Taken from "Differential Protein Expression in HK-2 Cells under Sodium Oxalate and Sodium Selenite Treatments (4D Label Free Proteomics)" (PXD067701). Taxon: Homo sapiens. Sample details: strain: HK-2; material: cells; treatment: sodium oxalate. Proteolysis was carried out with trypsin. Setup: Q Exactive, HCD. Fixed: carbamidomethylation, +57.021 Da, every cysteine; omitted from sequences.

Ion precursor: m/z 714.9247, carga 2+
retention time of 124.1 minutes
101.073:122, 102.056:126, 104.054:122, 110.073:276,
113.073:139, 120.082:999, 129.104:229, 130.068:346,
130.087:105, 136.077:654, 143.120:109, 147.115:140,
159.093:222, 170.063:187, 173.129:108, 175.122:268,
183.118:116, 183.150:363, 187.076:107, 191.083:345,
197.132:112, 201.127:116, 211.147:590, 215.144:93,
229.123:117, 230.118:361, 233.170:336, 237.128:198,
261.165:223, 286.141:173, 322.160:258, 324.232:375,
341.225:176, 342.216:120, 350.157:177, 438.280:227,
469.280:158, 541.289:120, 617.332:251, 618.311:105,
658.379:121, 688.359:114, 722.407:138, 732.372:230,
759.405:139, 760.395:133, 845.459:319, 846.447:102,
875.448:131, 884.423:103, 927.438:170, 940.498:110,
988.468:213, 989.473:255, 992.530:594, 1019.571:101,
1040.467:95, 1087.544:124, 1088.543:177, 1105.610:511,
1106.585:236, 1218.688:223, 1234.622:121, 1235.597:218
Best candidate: LPILFIDQLSNR, almost certain
PTMs: none; Chemical formula: C66H109N17O18; Calculated monoisotopic mass: 1427.8136 Da; Precursor error: +14.8 ppm; Bond coverage: 7 of 11; Termini: one end was not made by the enzyme
Fragment assignments:
m/z 120.082: imm. F
m/z 992.530: y8
m/z 211.147: b2
m/z 1105.610: y9
m/z 324.232: b3
m/z 183.150: a2
m/z 845.459: y7
m/z 175.122: y1
m/z 732.372: y6
m/z 1218.688: y10
m/z 101.073: imm. Q
m/z 658.379: y11++